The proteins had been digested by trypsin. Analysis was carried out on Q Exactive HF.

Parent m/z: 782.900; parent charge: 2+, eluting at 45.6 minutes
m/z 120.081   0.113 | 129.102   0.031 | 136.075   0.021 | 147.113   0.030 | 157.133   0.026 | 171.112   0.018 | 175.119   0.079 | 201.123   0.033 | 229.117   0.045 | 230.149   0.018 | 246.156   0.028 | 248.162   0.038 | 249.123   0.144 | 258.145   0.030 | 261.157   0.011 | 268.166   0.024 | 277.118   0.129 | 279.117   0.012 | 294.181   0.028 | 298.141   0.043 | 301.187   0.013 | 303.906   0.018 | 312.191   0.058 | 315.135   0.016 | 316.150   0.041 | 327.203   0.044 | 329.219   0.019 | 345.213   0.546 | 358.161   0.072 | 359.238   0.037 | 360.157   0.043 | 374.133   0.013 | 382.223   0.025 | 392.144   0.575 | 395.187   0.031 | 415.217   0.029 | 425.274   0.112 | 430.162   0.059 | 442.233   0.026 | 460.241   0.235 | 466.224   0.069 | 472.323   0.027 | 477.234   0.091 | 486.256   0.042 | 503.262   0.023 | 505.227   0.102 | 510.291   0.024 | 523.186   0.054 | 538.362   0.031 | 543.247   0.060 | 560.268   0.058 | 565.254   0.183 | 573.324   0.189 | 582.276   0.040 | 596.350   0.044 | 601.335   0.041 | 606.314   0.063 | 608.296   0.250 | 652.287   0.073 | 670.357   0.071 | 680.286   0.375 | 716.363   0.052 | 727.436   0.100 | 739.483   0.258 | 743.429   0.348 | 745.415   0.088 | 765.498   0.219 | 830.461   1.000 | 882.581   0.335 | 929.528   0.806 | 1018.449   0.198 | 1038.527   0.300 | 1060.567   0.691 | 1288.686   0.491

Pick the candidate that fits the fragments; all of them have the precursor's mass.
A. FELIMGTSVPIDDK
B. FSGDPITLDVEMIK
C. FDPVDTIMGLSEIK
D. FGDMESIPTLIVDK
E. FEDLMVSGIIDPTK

Answer: E

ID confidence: 99%
Ion assignments:
- 147.113: y1
- 248.162: y2
- 345.213: y3
- 460.241: y4
- 573.324: y5
- 743.429: y7
- 830.461: y8
- 929.528: y9
- 1060.567: y10
- 1288.686: y12
- 277.118: b2
- 392.144: b3
- 505.227: b4
- 129.102: y1-H2O
- 230.149: y2-H2O
- 327.203: y3-H2O
- 442.233: y4-H2O
- 374.133: b3-H2O
- 249.123: a2
- 477.234: a4
- 171.112: internal GI
- 201.123: internal DL-CO
- 229.117: internal DL
- 258.145: internal SGI
- 358.161: internal EDL
- 360.157: internal DLM
- 120.081: immonium F
Probable co-eluting peptide: DTVVLPGVDGYFGVK (2+), giving b3 316.150, b4 415.217, y6 670.357, y10 1038.527